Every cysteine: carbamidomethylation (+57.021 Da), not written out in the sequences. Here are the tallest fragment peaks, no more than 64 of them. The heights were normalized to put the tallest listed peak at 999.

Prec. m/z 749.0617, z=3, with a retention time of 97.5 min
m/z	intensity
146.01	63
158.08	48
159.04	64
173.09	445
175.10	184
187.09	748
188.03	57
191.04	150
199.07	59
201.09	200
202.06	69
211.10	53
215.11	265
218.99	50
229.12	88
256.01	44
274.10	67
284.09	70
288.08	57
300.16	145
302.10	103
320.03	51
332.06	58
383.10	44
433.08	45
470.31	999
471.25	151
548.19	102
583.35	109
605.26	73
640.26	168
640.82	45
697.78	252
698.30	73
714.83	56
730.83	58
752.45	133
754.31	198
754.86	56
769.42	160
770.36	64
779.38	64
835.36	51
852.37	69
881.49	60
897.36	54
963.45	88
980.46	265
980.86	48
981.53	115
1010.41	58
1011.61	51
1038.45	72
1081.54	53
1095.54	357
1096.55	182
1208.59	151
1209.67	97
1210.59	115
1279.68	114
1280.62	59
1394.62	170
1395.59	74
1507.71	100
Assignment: WLLGTRMHRLESFDLASGR - probable, 85%; or GLLDVLPKNSLEDLTAEDFR - unlikely, 10%
Modified residues: none; Precursor mass error: +2.1 ppm; Share of listed intensity explained: 29%; Order not fixed by the main ion series: W1-L2, L3-G4, T5-R9, L10-E11, F13-G18
Ions assigned (best match): 470.31 is b4; 215.11 is y2-NH3; 697.78 is b11(2+); 175.10 is y1; 471.25 is b4 13C; 300.16 is b2; 302.10 is y3-NH3; 548.19 is y10(2+); 852.37 is y8; 835.36 is y8-NH3; 158.08 is y1-NH3; 383.10 is y7(2+)

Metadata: Digestion was done with trypsin. Fragmentation mode: HCD. Low-resolution MS/MS; allow 0.5 m/z on fragment masses.